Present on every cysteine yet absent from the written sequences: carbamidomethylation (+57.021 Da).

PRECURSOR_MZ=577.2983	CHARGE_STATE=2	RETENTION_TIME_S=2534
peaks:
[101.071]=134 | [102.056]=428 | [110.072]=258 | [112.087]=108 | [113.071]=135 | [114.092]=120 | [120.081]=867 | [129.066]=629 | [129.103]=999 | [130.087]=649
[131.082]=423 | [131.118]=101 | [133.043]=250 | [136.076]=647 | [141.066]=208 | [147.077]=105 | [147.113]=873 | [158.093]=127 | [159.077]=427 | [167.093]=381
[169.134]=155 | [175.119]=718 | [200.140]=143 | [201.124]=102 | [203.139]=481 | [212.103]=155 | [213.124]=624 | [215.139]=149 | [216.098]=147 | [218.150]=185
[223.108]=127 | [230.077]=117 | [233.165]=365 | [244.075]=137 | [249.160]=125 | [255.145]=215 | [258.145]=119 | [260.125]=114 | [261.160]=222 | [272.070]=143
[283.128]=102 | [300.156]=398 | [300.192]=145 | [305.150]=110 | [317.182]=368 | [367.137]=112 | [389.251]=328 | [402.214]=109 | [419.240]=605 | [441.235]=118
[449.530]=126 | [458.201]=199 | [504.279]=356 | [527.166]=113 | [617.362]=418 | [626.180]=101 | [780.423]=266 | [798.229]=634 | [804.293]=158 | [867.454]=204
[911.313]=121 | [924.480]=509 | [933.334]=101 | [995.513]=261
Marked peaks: y1 175.119 | immonium Y 136.076 | y8 924.480 | b2 159.077 | a2 131.082 | y5 617.362 | y4 504.279 | y3 389.251 | y6 780.423 | y9 995.513 | b2-18 141.066 | y7 867.454 | b3-18 212.103 | int(SAG) 216.098 | y1-17 158.093 | immonium R-17 112.087
First choice: ASAGSYIDTLR (prob. 0.99)
Precursor error: +3.9 ppm; Intensity explained: 29%; Measured neutral mass: 1152.582 Da; Residues the ladder does not order: A1-S2, T9-L10

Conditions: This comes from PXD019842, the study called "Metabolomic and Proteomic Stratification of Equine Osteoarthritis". Organism of origin: Equus caballus. Recorded for this sample: material: synovial fluid; extract: ProteoMiner depleted. The peptides result from digestion with trypsin. The instrument was Q Exactive.